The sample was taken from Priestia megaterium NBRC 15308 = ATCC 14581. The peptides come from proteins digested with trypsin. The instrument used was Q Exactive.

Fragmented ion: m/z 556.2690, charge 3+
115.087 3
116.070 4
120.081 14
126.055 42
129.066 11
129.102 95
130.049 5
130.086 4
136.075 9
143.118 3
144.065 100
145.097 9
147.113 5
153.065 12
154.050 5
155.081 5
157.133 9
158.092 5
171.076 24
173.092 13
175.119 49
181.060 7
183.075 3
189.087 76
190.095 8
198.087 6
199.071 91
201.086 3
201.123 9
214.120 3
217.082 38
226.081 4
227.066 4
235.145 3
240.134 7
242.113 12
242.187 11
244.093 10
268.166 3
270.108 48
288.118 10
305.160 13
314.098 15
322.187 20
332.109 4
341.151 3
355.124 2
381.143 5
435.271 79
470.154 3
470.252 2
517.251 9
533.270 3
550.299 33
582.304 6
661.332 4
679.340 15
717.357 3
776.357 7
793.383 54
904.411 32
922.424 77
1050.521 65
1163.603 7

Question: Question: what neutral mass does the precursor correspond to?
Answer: Applying (m/z − 1.00728) × 3 yields 1665.785 Da.

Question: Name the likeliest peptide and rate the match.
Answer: DTDTALKENEDIFR, 99%

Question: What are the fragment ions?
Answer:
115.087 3 unknown
116.070 4 unknown
120.081 14 immonium F
126.055 42 unknown
129.066 11 unknown
129.102 95 unknown
130.049 5 unknown
130.086 4 unknown
136.075 9 unknown
143.118 3 unknown
144.065 100 unknown
145.097 9 internal-TA-CO
147.113 5 unknown
153.065 12 unknown
154.050 5 unknown
155.081 5 internal-TA-H2O
157.133 9 unknown
158.092 5 y_1-NH3
171.076 24 unknown
173.092 13 internal-TA
175.119 49 y_1
181.060 7 unknown
183.075 3 unknown
189.087 76 a_2
190.095 8 unknown
198.087 6 unknown
199.071 91 b_2-H2O
201.086 3 unknown
201.123 9 unknown
214.120 3 unknown
217.082 38 b_2
226.081 4 internal-EN-H2O
227.066 4 unknown
235.145 3 unknown
240.134 7 unknown
242.113 12 unknown
242.187 11 internal-LK
244.093 10 internal-EN
268.166 3 unknown
270.108 48 internal-DTA-H2O
288.118 10 internal-DTA
305.160 13 y_2-NH3
314.098 15 b_3-H2O
322.187 20 y_2
332.109 4 b_3
341.151 3 unknown
355.124 2 unknown
381.143 5 unknown
435.271 79 y_3
470.154 3 unknown
470.252 2 unknown
517.251 9 y_8-NH3²⁺
533.270 3 y_4-NH3
550.299 33 y_4
582.304 6 y_9²⁺
661.332 4 y_5-H2O
679.340 15 y_5
717.357 3 unknown
776.357 7 y_6-NH3
793.383 54 y_6
904.411 32 y_7-H2O
922.424 77 y_7
1050.521 65 y_8
1163.603 7 y_9

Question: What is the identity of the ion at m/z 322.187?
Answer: The peak at m/z 322.187 is the ion y_2, which here means the last 2 residues (FR), charge 1+.

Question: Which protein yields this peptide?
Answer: FeS assembly protein SufB (sufB, A0A0B6ASY4), residues 145 to 158.

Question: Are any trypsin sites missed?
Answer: missed=1; after K7.

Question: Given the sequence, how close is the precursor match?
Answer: Calc. m/z 556.2688, error +0.3 ppm.